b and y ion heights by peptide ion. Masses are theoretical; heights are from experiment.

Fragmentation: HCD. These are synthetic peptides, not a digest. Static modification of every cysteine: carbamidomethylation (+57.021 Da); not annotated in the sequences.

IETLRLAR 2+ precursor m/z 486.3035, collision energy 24
175.119 ... 0.402 y1
243.134 ... 0.242 b2
246.156 ... 0.024 y2
314.716 ... 0.026 y5 2+
344.182 ... 0.034 b3
359.240 ... 0.087 y3
365.240 ... 1.000 y6 2+
429.761 ... 0.076 y7 2+
457.266 ... 0.025 b4
515.341 ... 0.024 y4
613.367 ... 0.039 b5
726.451 ... 0.043 b6
729.473 ... 0.036 y6
797.488 ... 0.385 b7

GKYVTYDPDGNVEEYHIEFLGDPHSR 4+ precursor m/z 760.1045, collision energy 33
175.119 ... 0.060 y1
186.124 ... 0.157 b2
200.109 ... 0.043 y3 2+
248.635 ... 0.176 y4 2+
262.151 ... 0.057 y2
306.148 ... 0.006 y5 2+
334.659 ... 0.006 y6 2+
349.187 ... 0.103 b3
391.201 ... 0.009 y7 2+
399.210 ... 0.070 y3
448.255 ... 0.102 b4
496.263 ... 1.000 y4
549.303 ... 0.048 b5
611.290 ... 0.026 y5
654.328 ... 0.047 y11 2+
668.311 ... 0.131 y6
712.366 ... 0.031 b6
735.860 ... 0.013 y12 2+
737.675 ... 0.015 y19 3+
781.395 ... 0.070 y7
784.349 ... 0.007 b14 2+
800.381 ... 0.016 y13 2+
827.393 ... 0.103 b7
830.372 ... 0.006 y21 3+
864.902 ... 0.031 y14 2+
914.437 ... 0.018 y15 2+
928.464 ... 0.082 y8
934.410 ... 0.006 b16 2+
971.458 ... 0.011 y16 2+
999.969 ... 0.025 y17 2+
1039.473 ... 0.022 b9
1055.474 ... 0.005 b18 2+
1057.482 ... 0.154 y18 2+
1057.506 ... 0.154 y9
1096.495 ... 0.009 b10
1106.009 ... 0.018 y19 2+
1163.522 ... 0.005 y20 2+
1170.590 ... 0.075 y10
1210.537 ... 0.022 b11
1307.649 ... 0.035 y11
1470.712 ... 0.016 y12
1599.755 ... 0.007 y13
1728.798 ... 0.005 y14
1730.754 ... 0.005 b15

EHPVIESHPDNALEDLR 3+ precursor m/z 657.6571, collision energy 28
175.119 ... 0.026 y1
267.109 ... 0.654 b2
288.203 ... 0.423 y2
364.162 ... 0.010 b3
403.230 ... 0.019 y3
463.230 ... 0.010 b4
465.227 ... 0.009 b8 2+
513.754 ... 0.006 b9 2+
521.762 ... 0.096 y9 2+
532.273 ... 0.020 y4
571.267 ... 0.003 b10 2+
576.314 ... 0.009 b5
590.291 ... 0.028 y10 2+
628.289 ... 0.005 b11 2+
633.807 ... 0.043 y11 2+
663.807 ... 0.005 b12 2+
698.329 ... 0.043 y12 2+
705.357 ... 0.014 b6
716.394 ... 0.019 y6
754.871 ... 0.120 y13 2+
792.389 ... 0.012 b7
804.405 ... 0.049 y14 2+
830.437 ... 0.057 y7
842.384 ... 0.027 b15 2+
852.931 ... 1.000 y15 2+
929.448 ... 0.013 b8
945.464 ... 0.029 y8
1042.516 ... 0.272 y9
1179.575 ... 0.032 y10
1266.607 ... 0.028 y11
1395.650 ... 0.015 y12
1508.734 ... 0.006 y13

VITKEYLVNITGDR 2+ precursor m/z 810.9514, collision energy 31
175.119 ... 0.230 y1
213.160 ... 0.412 b2
290.146 ... 0.013 y2
314.207 ... 0.182 b3
347.167 ... 0.112 y3
442.302 ... 0.088 b4
448.215 ... 0.256 y4
561.299 ... 0.116 y5
571.345 ... 0.351 b5
654.351 ... 0.455 y11 2+
675.342 ... 0.583 y6
704.875 ... 0.768 y12 2+
734.408 ... 0.228 b6
761.417 ... 0.121 y13 2+
774.410 ... 0.704 y7
847.492 ... 0.108 b7
887.495 ... 0.609 y8
946.561 ... 0.069 b8
1050.558 ... 0.951 y9
1060.604 ... 0.019 b9
1173.688 ... 0.020 b10
1179.600 ... 1.000 y10
1274.735 ... 0.007 b11
1307.695 ... 0.208 y11
1408.743 ... 0.392 y12
1446.784 ... 0.020 b13
1521.827 ... 0.009 y13

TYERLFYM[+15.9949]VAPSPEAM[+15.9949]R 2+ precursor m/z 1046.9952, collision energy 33
175.119 ... 1.000 y1
265.118 ... 0.175 b2
393.191 ... 0.666 y3
550.262 ... 0.620 b4
803.372 ... 0.645 y7
810.414 ... 0.975 b6
874.409 ... 0.240 y8
973.477 ... 0.569 y9
973.478 ... 0.569 b7
1219.582 ... 0.519 b9
1290.619 ... 0.261 b10